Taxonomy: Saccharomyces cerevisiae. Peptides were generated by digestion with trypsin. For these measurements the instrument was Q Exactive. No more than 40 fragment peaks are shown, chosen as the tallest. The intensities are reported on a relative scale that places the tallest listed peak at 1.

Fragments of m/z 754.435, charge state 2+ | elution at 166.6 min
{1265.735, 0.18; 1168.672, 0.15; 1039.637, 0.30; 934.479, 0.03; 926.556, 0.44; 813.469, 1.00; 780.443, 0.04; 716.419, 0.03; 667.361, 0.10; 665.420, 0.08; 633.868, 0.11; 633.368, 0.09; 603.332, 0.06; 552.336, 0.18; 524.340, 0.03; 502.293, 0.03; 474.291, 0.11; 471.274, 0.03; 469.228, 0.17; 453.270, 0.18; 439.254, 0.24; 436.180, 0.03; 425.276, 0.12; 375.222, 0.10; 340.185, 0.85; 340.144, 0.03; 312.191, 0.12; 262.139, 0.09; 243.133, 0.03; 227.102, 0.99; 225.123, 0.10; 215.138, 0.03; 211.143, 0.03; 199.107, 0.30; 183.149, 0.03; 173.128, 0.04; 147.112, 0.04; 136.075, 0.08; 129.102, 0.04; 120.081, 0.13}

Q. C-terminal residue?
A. Lysine (K).

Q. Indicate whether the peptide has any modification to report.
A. Yes, it carries acetylation on the N-terminus.

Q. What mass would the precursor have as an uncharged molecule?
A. 1506.855 Da = 2 × (m/z − 1.00728).

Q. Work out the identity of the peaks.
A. [(147.112, "y1 +K"), (262.139, "y2 +D"), (375.222, "y3 +I"), (474.291, "y4 +V"), (603.332, "y5 +E"), (716.419, "y6 +L"), (813.469, "y7 +P"), (926.556, "y8 +L"), (1039.637, "y9 +I"), (1168.672, "y10 +E"), (1265.735, "y11 +P"), (633.368, "y11++"), (243.133, "b2 +[Acetyl]-SL"), (340.185, "b3 +P"), (469.228, "b4 +E"), (129.102, "y1-H2O"), (225.123, "b2-H2O"), (215.138, "a2"), (312.191, "a3"), (183.149, "int LP-CO"), (199.107, "int PE-CO"), (211.143, "int LP"), (227.102, "int PE"), (439.254, "int PLEV"), (453.270, "int LPEI"), (552.336, "int PLEVI"), (667.361, "int PLEVID"), (633.868, "y11++ isotope")]

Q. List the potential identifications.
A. [Acetyl]-SLPEILPLEVIDK
Match confidence: 99%

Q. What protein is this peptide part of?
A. LSM complex subunit LSM5 (LSM5, P40089), residues 2 to 14.

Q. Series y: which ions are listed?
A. y1, y2, y3, y4, y5, y6, y7, y8, y9, y10 and y11.